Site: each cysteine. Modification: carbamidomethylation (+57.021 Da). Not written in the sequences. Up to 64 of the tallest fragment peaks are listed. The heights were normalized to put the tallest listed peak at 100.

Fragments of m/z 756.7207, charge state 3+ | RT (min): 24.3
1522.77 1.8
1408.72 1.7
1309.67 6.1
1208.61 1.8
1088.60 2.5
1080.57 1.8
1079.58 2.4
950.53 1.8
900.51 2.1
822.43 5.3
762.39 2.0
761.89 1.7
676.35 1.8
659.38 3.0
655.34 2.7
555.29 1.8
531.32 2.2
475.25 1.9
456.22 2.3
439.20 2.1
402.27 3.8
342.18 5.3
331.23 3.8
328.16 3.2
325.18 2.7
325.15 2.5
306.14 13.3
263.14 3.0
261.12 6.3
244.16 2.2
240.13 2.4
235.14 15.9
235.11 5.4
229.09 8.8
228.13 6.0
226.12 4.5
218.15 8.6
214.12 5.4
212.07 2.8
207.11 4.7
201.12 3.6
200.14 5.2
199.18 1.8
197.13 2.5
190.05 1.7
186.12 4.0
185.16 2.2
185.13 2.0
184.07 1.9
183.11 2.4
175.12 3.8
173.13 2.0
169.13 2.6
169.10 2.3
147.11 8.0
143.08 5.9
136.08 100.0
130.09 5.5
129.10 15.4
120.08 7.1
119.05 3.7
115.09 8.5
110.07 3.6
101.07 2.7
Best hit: AAYVNNLNVTEEKYQEALAK (confidence 0.99)
Formula: C100H158N26O34 | Precursor error: -1.4 ppm | Species: Homo sapiens | Measured neutral mass: 2267.140 Da | Residues whose order the peaks leave open: V4-L7
Marked peaks: y1 147.11, y2 218.15, y3 331.23, y4 402.27, y5 531.32, y6 659.38, y7 822.43, y8 950.53, y9 1079.58, y10 1208.61, y11 1309.67, y11^2+ 655.34, y12 1408.72, y13 1522.77, y13^2+ 761.89, b2 143.08, b3 306.14, y1-H2O 129.10, y1-NH3 130.09, y2-H2O 200.14, y2-NH3 201.12, a2 115.09, internal AL 185.13, internal VN-CO 186.12, internal AY-CO 207.11, internal VN 214.12, internal NL 228.13, internal NN 229.09, internal AY 235.11, internal YV-CO 235.14, internal YV 263.14, internal VNN 328.16, internal NNL 342.18, internal NNLN 456.22, imm Q 101.07, imm Y 136.08, y13^2+ iso1 762.39

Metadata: Sample origin: Homo sapiens. Experimental condition: material: tumor-near breast tissue section; clinical group: breast adenocarcinoma; method: label-free LC-MS/MS, Q Exactive. The technique used to fragment the peptides was HCD.